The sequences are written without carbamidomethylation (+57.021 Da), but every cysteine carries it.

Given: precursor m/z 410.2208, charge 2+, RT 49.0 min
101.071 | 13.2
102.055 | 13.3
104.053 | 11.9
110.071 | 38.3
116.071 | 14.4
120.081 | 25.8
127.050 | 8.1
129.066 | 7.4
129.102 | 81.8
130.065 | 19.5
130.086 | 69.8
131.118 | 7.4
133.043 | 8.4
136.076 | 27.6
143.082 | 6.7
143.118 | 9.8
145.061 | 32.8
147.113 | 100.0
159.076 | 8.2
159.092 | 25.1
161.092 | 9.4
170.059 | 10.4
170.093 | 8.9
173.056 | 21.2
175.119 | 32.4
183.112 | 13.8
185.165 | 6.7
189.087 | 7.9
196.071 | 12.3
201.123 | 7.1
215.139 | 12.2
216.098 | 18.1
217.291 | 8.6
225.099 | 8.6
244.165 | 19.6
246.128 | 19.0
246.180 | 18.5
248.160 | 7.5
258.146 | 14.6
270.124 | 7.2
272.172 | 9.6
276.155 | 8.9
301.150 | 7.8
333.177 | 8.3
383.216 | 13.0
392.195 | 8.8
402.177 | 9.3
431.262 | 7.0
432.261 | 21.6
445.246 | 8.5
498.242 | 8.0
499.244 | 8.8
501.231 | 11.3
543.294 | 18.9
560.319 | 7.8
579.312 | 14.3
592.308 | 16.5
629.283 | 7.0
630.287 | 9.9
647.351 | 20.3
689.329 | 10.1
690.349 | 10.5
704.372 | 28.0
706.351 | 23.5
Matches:
* INFSNPK (confidence 99%)
Modified residues: none
Chemical formula: C37H58N10O11
Calculated mass: 818.4287 Da
Mass error: -2.0 ppm
Share of listed intensity explained: 32%
Bond coverage: 4 of 6
Protein: Calcipressin-2 (RCAN2, Q14206)
Organism: Homo sapiens
Residues whose order the peaks leave open: F3-N5
Assigned peaks:
ion	m/z
y1	147.113
y2	244.165
y5	592.308
y6	706.351
y1-18	129.102
y1-17	130.086
y6-17	689.329
imm F	120.081

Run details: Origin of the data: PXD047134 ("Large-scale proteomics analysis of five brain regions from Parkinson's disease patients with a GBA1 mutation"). Material from Homo sapiens was analysed. Sample conditions: material: brain tissue; clinical group: idiopathic Parkinson's disease. Digestion was done with trypsin. Instrument used: Q Exactive HF. Fragmentation used: HCD.